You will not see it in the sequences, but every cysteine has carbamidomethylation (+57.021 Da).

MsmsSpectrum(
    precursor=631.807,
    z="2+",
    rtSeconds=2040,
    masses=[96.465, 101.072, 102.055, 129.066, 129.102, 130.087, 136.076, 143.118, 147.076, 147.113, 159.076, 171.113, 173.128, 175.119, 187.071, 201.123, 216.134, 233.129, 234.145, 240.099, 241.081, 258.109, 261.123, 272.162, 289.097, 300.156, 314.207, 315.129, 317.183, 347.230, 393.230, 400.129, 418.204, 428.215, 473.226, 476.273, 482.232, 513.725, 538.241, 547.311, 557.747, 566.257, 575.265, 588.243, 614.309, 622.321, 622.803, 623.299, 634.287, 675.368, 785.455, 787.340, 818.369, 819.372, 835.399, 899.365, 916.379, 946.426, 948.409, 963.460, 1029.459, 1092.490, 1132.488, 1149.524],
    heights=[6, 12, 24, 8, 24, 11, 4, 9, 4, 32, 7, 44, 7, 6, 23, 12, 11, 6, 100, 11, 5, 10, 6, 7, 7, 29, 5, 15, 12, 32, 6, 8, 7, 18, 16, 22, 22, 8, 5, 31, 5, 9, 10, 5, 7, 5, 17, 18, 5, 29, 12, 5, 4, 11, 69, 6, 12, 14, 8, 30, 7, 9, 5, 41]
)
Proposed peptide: LGEQCQAEISK
Chance of being right: 99%
Close rivals: none close
Modifications: only the fixed ones
Formula: C51H87N15O20S
Intensity explained: 86%
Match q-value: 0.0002
Protein: Golgi apparatus protein 1 (WBGene00092438, A0A8R1U4X7)
Organism: Pristionchus pacificus
Measured neutral mass: 1261.599 Da
Fragment matches: 101.072 = imm. Q, 102.055 = imm. E, 129.102 = y1-H2O, 130.087 = y1-NH3, 143.118 = a2, 147.113 = y1, 159.076 = internal GE-CO, 171.113 = b2, 173.128 = internal IS-CO, 187.071 = internal GE, 201.123 = internal IS, 216.134 = y2-H2O, 234.145 = y2, 240.099 = internal EQ-H2O, 258.109 = internal EQ, 272.162 = a3, 289.097 = internal QC, 300.156 = b3, 315.129 = internal GEQ, 347.230 = y3, 418.204 = y7++, 428.215 = b4, 473.226 = y8-H2O++, 476.273 = y4, 482.232 = y8++, 538.241 = y9-NH3++, 547.311 = y5, 566.257 = y10-H2O++, 575.265 = y10++, 588.243 = b5, 622.803 = p-H2O++, 623.299 = p-NH3++, 675.368 = y6, 787.340 = b7, 818.369 = y7-NH3, 835.399 = y7, 899.365 = b8-NH3, 916.379 = b8, 946.426 = y8-NH3, 963.460 = y8, 1029.459 = b9, 1092.490 = y9, 1132.488 = y10-NH3, 1149.524 = y10

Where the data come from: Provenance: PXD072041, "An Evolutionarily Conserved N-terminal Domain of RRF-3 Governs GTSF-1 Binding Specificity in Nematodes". Organisms in this study: Caenorhabditis briggsae and Pristionchus pacificus. The sample: material: whole animals (gravid adults); genotype: wild type; treatment: IgG control (rabbit IgG); time: adult; extract: immunoprecipitation. The proteins were cleaved with trypsin. Fragment spectra were generated by HCD and measured on Q Exactive Plus.